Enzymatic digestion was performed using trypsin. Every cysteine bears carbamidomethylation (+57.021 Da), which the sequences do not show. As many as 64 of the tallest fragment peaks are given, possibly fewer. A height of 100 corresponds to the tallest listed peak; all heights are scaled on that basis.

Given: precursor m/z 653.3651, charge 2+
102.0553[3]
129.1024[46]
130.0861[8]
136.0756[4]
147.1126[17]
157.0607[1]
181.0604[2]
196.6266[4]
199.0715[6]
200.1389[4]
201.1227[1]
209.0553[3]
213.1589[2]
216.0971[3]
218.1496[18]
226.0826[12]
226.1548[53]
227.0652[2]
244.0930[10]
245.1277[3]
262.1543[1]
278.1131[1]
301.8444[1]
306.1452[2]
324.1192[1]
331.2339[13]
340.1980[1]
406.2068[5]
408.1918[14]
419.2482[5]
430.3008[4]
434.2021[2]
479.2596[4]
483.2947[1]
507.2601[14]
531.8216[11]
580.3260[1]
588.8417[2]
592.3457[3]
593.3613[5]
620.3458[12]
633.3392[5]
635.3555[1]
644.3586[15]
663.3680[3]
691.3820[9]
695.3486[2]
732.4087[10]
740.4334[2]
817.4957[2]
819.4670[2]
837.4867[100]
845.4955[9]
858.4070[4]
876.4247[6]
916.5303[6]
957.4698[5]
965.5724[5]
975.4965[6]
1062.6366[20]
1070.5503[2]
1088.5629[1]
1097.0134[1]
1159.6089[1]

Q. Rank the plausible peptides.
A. ENPKPFYVLAK
Probability: 0.99

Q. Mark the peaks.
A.
a1	102.06
y1-H2O	129.10
y1-NH3	130.09
Imm-Y	136.08
y1	147.11
y2-H2O	200.14
y2-NH3	201.12
int(VL)	213.16
a2	216.10
y2	218.15
b2-H2O	226.08
int(PK)	226.15
b2-NH3	227.07
b2	244.09
int(PF)	245.13
b3-NH3	324.12
y3	331.23
int(NPK)	340.20
int(PFY)	408.19
y7++	419.25
y4	430.30
y8++	483.29
int(PFYV)	507.26
y9++	531.82
y10-NH3++	580.33
y10++	588.84
y5	593.36
int(PFYVL)	620.35
int(PKPFY)	633.34
parent-H2O++	644.36
int(PFYVLA)	691.38
b6-H2O	695.35
int(PKPFYV)	732.41
y6	740.43
y7	837.49
b7-H2O	858.41
b7	876.42
y8	965.57
b8	975.50
y9	1062.64
b10	1159.61

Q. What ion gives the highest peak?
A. m/z 837.4867 is assigned as y7, that is, the last 7 residues (PFYVLAK), charge 1+.

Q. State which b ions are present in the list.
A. b2, b7, b8 and b10.